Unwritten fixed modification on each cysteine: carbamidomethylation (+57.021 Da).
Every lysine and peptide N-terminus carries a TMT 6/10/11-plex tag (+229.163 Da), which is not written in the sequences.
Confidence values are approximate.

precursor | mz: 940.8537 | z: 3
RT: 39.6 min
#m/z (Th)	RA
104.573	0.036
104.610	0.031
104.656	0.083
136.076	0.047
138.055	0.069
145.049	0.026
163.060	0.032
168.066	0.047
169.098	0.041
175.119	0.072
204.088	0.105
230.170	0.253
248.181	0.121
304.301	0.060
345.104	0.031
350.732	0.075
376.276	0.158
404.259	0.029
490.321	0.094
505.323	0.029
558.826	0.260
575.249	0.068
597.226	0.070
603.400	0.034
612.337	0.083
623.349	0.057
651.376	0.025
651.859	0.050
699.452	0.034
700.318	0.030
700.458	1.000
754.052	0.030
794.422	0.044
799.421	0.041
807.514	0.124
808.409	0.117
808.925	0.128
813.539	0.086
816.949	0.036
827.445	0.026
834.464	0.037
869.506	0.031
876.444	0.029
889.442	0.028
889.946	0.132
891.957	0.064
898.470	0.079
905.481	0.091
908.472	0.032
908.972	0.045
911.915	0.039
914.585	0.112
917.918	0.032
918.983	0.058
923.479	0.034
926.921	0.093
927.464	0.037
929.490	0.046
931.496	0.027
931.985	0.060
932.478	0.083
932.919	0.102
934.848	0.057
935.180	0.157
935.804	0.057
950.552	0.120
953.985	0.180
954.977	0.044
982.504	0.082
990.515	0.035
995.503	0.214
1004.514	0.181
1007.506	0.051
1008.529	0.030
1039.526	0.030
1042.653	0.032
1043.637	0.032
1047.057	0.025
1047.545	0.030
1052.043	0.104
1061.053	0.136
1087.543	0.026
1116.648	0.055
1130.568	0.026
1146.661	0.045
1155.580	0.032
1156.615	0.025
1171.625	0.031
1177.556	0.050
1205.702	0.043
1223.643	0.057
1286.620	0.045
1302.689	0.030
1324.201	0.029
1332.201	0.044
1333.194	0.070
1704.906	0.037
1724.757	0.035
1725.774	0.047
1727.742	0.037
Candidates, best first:
  GYKPPDEGPSEYQTIPLNK (prob. 99%)
PTMs: only the fixed ones
Chemical formula: C120[13C]12H205N26[15N]3O38
Theoretical neutral mass: 2819.5314 Da
Mass error: +2.8 ppm
Intensity explained: 53%
Species: Rattus norvegicus
Order not shown by the fragments: G1-K3, P4-D6, P9-E11
Ions assigned:
700.458  y4
558.826  b6^2
230.170  whole tag
995.503  b14-18^2
1004.514  b14^2
953.985  b13^2
376.276  y1
935.180  parent-17^3
1061.053  b15^2
889.946  b12^2
807.514  b3
808.409  b11^2
914.585  y6
1052.043  b15-18^2
490.321  y2
813.539  y5
350.732  y4^2
623.349  b7^2
934.848  parent-18^3
1116.648  b6
1007.506  y16^2
651.859  b8^2
136.076  immonium Y
1205.702  y8
799.421  b11-18^2
1704.906  y13
603.400  y3
1042.653  y7
1302.689  b8
404.259  b3^2

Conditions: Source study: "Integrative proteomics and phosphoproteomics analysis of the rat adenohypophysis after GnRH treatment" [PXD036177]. Organism of origin: Rattus norvegicus. Enzymatic digestion was performed using trypsin. Fragmentation was carried out by HCD, with Q Exactive HF as the instrument.